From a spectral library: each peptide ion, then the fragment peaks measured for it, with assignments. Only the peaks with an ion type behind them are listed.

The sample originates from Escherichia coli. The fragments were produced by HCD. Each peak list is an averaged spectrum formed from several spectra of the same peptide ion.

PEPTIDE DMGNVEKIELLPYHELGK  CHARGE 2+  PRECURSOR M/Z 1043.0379
[204.136, 7%] <y2> / [219.081, 8%] <a2> / [247.076, 11%] <b2> / [317.221, 16%] <y3> / [418.142, 25%] <b4> / [446.264, 17%] <y4> / [489.216, 8%] <a5> / [500.185, 7%] <b5-NH3> / [517.211, 27%] <b5> / [527.226, 13%] <internal PYHE> /
[583.323, 20%] <y5> / [629.229, 8%] <b6-NH3> / [646.254, 13%] <b6> / [820.417, 8%] <b14²⁺> / [825.430, 7%] <y7-H2O> / [843.441, 100%] <y7> / [884.938, 25%] <b15²⁺> / [887.435, 24%] <b8> / [920.009, 8%] <y16²⁺> / [941.483, 13%] <b16²⁺> /
[956.525, 27%] <y8> / [969.992, 6%] <b17²⁺> / [985.531, 18%] <y17²⁺> / [1016.477, 15%] <b9> / [1034.038, 14%] <precursor-H2O²⁺> / [1034.537, 25%] <precursor-NH3²⁺> / [1069.611, 17%] <y9> / [1129.564, 18%] <b10> / [1180.642, 7%] <y10-H2O> / [1198.654, 35%] <y10> /
[1242.648, 31%] <b11> / [1311.741, 32%] <y11> / [1439.836, 19%] <y12> / [1502.772, 8%] <b13> / [1568.882, 21%] <y13> / [1639.826, 7%] <b14>
Confidence: 99%

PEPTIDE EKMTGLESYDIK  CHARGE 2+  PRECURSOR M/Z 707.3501
[129.102, 100%] <y1-H2O> / [130.086, 16%] <y1-NH3> / [147.113, 41%] <y1> / [240.134, 68%] <b2-H2O> / [258.145, 12%] <b2> / [260.197, 40%] <y2> / [371.174, 13%] <b3-H2O> / [389.185, 29%] <b3> / [625.318, 16%] <y5> / [642.826, 12%] <y11²⁺> /
[698.343, 22%] <precursor-H2O²⁺> / [754.361, 15%] <y6> / [867.448, 11%] <y7> / [924.468, 34%] <y8> / [1025.514, 48%] <y9> / [1136.490, 12%] <b10-H2O> / [1154.505, 14%] <b10> / [1156.549, 47%] <y10>
Confidence: 99%